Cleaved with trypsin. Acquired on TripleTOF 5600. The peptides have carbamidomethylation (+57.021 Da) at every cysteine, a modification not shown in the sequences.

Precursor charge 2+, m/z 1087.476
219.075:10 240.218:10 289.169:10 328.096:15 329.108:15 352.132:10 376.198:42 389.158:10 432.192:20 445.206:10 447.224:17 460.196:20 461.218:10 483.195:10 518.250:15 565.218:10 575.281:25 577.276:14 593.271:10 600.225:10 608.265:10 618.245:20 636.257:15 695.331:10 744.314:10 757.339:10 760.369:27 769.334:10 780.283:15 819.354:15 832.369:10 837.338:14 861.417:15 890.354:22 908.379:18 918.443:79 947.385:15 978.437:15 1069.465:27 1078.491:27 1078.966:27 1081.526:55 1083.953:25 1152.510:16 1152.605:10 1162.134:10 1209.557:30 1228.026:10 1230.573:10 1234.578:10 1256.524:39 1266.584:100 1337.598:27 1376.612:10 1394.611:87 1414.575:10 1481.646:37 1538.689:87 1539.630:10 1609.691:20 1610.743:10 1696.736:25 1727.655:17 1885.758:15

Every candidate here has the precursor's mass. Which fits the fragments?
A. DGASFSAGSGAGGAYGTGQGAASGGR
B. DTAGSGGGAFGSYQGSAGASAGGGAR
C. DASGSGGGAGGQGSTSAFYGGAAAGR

Option A. b and y ions that find a matching peak: 19 for A, 5 for B and 0 for C.

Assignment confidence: secure, 99%
Matched peaks: y4 376.20, y5 447.22, b6 565.22, y7 575.28, a7 608.27, b7-H2O 618.25, b7 636.26, y9 760.37, b10 837.34, y10 861.42, b11-H2O 890.35, b11 908.38, y11 918.44, b12-H2O 947.39, p-H2O(2+) 1078.49, p-NH3(2+) 1078.97, y14 1209.56, b15 1256.52, y15 1266.58, y16 1337.60, y17-H2O 1376.61, b17 1414.58, y18 1481.65, y19 1538.69, y21 1696.74, b23 1885.76